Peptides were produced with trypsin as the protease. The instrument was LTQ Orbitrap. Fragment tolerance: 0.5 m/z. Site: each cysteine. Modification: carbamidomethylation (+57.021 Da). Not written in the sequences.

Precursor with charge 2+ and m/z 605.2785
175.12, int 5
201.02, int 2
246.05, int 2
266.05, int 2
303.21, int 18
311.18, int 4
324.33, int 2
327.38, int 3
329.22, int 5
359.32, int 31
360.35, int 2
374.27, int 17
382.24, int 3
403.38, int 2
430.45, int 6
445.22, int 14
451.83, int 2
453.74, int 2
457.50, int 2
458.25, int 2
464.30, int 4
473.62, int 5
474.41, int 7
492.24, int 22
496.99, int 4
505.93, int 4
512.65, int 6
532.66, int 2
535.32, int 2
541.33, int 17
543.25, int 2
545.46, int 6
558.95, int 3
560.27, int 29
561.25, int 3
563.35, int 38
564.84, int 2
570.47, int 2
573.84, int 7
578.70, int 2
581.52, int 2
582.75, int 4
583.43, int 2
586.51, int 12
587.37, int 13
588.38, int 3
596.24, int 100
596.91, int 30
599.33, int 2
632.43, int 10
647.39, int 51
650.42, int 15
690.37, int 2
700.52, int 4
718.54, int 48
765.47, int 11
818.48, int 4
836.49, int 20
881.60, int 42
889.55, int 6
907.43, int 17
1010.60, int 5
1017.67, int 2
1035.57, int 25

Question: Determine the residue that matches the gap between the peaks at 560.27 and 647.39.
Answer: Observed difference: 87.12. Matching residue: serine (S). Residue mass: 87.03.

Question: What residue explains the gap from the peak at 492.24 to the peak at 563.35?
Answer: The two peaks differ by 71.11; this matches alanine (A), residue mass 71.04.

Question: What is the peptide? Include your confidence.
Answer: GAAEYASDAAQR (prob. 0.99)

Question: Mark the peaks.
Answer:
175.12 → y1
303.21 → y2
374.27 → y3
445.22 → y4
560.27 → y5
647.39 → y6
324.33 → y6^2+
718.54 → y7
881.60 → y8
1010.60 → y9
505.93 → y9^2+
541.33 → y10^2+
329.22 → b4
492.24 → b5
563.35 → b6
650.42 → b7
765.47 → b8
836.49 → b9
907.43 → b10
1035.57 → b11
543.25 → y5-NH3
700.52 → y7-H2O
311.18 → b4-H2O
474.41 → b5-H2O
545.46 → b6-H2O
632.43 → b7-H2O
818.48 → b9-H2O
889.55 → b10-H2O
464.30 → a5
596.24 → parent-H2O^2+
561.25 → y5 M+1

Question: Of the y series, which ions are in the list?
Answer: y1, y2, y3, y4, y5, y6, y7, y8, y9 and y10.

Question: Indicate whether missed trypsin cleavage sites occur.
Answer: No missed cleavages.

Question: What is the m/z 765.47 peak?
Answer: The peak at m/z 765.47 is assigned to b8, which represents the first 8 residues (GAAEYASD), charge 1+.

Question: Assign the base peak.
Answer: Peak m/z 596.24 -> parent-H2O^2+: the whole peptide after loss of water.